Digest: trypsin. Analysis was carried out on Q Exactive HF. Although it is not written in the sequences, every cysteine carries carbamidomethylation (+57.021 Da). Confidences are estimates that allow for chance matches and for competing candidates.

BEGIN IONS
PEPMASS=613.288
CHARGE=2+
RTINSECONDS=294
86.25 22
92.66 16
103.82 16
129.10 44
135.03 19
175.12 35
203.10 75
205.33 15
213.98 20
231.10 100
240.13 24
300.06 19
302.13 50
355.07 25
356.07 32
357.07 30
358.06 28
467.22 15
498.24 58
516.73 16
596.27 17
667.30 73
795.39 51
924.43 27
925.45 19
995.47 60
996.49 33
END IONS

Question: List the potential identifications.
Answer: TEAEKAEYER
Match probability: 99%

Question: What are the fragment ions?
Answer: 175.12: y_1, 203.10: a_2, 231.10: b_2, 302.13: b_3, 467.22: y_3, 498.24: y_8²⁺, 596.27: y_4, 667.30: y_5, 795.39: y_6, 924.43: y_7, 995.47: y_8

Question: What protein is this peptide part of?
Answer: MGS-like domain-containing protein (ASPBRDRAFT_44222, A0A1L9UI06), residues 504 to 513.

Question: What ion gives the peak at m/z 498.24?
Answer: The identity of the m/z 498.24 peak is y_8²⁺: the last 8 residues (AEKAEYER), charge 2+.

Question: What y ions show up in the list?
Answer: y1, y3, y4, y5, y6, y7 and y8.